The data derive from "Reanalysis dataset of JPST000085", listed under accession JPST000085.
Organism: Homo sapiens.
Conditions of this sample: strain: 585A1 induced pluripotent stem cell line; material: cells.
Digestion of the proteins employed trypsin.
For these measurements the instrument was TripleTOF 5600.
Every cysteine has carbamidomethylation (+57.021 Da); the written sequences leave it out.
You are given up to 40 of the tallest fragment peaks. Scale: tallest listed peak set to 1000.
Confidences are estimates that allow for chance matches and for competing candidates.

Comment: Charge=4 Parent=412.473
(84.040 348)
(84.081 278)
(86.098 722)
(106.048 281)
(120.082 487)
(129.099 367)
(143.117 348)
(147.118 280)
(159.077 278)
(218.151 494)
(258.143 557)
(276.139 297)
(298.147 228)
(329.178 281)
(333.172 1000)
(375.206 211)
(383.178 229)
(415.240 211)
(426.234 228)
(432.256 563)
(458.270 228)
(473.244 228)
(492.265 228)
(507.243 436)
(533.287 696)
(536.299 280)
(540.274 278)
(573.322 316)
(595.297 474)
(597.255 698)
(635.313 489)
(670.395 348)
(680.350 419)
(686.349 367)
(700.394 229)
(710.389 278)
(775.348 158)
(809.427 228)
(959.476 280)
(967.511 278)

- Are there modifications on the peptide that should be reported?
  No, none.

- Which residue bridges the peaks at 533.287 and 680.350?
  The match is phenylalanine (F): gap 147.063, residue mass 147.068.

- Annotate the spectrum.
  218.151 -> y2; 333.172 -> y3; 533.287 -> y5; 680.350 -> y6; 159.077 -> b2; 258.143 -> b3; 329.178 -> b4; 670.395 -> b7; 967.511 -> b10; 959.476 -> y9-H2O; 686.349 -> y13-H2O^2; 426.234 -> int KPAE; 84.081 -> Imm-K-NH3; 120.082 -> Imm-F

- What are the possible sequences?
    TGVAVNKPAEFTVDAK: 0.99

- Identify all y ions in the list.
  y2, y3, y5 and y6.

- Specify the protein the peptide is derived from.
  Filamin-A (FLNA, P21333), residues 685 to 700.

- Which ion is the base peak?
  The peak at m/z 333.172 is the ion y3, which here means the last 3 residues (DAK), charge 1+.